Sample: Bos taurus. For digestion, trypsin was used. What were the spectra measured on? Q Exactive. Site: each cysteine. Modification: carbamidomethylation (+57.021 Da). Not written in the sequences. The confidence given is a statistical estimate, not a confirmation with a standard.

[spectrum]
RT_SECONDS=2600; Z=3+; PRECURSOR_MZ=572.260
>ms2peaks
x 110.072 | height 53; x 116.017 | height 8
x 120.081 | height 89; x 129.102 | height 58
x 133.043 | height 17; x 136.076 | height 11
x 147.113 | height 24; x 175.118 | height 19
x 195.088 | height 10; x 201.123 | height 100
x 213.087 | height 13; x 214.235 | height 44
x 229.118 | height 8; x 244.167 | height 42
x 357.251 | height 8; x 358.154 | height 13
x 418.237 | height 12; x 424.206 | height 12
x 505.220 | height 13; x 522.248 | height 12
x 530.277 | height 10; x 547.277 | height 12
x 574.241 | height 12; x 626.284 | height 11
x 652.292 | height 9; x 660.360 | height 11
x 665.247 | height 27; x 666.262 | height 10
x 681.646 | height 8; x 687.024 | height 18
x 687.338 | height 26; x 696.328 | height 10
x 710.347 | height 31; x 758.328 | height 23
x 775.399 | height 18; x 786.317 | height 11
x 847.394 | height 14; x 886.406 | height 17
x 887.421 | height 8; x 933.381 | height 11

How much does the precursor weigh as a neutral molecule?
Taking the proton mass 1.00728 off the m/z and then multiplying by 3 gives 1713.758 Da.

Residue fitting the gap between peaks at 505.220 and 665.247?
Here the gap is 160.027, a match for cysteine (C) with carbamidomethylation with its residue mass of 160.031.

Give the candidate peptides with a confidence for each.
HGYFCFQDAADQKK
Match probability: 0.99

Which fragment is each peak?
110.072 → imm H
120.081 → imm F
129.102 → y1-H2O
133.043 → imm C(cam)
136.076 → imm Y
147.113 → y1
195.088 → b2
358.154 → b3
505.220 → b4
660.360 → y6
665.247 → b5
775.399 → y7

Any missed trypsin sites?
Yes; the enzyme missed 1, after K13.

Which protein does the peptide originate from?
Niban apoptosis regulator 1 (NIBAN1, F1N2F1), residues 278 to 291 (other genes whose proteins hold it: 1).

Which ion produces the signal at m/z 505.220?
At m/z 505.220 the ion is b4, which denotes the first 4 residues (HGYF), charge 1+.